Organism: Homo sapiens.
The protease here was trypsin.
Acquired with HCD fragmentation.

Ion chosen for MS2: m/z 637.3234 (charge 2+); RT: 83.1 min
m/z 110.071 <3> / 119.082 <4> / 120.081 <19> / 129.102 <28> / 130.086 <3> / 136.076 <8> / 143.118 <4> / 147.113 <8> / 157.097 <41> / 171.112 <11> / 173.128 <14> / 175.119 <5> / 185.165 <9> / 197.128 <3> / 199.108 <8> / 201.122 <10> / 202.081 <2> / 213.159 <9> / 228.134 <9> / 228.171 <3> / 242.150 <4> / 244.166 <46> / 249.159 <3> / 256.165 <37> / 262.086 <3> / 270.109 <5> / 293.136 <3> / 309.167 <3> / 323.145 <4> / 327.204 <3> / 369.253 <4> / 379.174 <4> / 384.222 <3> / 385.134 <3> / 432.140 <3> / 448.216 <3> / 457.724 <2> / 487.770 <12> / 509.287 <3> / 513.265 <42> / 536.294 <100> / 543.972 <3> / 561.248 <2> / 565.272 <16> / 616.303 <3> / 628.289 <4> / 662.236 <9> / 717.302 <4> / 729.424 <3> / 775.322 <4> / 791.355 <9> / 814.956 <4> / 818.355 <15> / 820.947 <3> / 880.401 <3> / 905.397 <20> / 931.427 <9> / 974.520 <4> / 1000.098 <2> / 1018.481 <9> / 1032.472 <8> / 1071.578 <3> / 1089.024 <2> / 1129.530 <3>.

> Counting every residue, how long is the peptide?
The peptide has 11 residues.

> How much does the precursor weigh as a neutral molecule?
Evaluating 2 × (m/z − 1.00728) gives 1272.632 Da.

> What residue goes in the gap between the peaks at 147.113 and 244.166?
The observed gap, 97.053, agrees with the residue mass of proline (P), 97.053.

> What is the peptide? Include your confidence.
[+43.0058]-LVLNYDPGDPK (99%)

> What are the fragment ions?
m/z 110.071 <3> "?" / 119.082 <4> "?" / 120.081 <19> "?" / 129.102 <28> "a1" / 130.086 <3> "y1-NH3" / 136.076 <8> "imm. Y" / 143.118 <4> "?" / 147.113 <8> "y1" / 157.097 <41> "b1" / 171.112 <11> "?" / 173.128 <14> "?" / 175.119 <5> "?" / 185.165 <9> "int. VL-CO" / 197.128 <3> "?" / 199.108 <8> "?" / 201.122 <10> "?" / 202.081 <2> "?" / 213.159 <9> "int. VL" / 228.134 <9> "int. LN" / 228.171 <3> "a2" / 242.150 <4> "?" / 244.166 <46> "y2" / 249.159 <3> "?" / 256.165 <37> "b2" / 262.086 <3> "?" / 270.109 <5> "int. DPG" / 293.136 <3> "?" / 309.167 <3> "?" / 323.145 <4> "?" / 327.204 <3> "int. VLN" / 369.253 <4> "b3" / 379.174 <4> "?" / 384.222 <3> "?" / 385.134 <3> "int. DPGD" / 432.140 <3> "?" / 448.216 <3> "?" / 457.724 <2> "?" / 487.770 <12> "?" / 509.287 <3> "?" / 513.265 <42> "y5" / 536.294 <100> "?" / 543.972 <3> "?" / 561.248 <2> "?" / 565.272 <16> "?" / 616.303 <3> "?" / 628.289 <4> "y6" / 662.236 <9> "?" / 717.302 <4> "?" / 729.424 <3> "?" / 775.322 <4> "?" / 791.355 <9> "y7" / 814.956 <4> "?" / 818.355 <15> "?" / 820.947 <3> "?" / 880.401 <3> "?" / 905.397 <20> "y8" / 931.427 <9> "?" / 974.520 <4> "?" / 1000.098 <2> "?" / 1018.481 <9> "y9" / 1032.472 <8> "?" / 1071.578 <3> "?" / 1089.024 <2> "?" / 1129.530 <3> "?".

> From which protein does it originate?
E3 ubiquitin-protein ligase MSL2 (MSL2, Q9HCI7), residues 16 to 26.

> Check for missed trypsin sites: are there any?
No missed cleavages.

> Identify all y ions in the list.
y1, y2, y5, y6, y7, y8 and y9.

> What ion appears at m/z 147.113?
Ion: y1. m/z: 147.113. Corresponds to the last residue (K), charge 1+.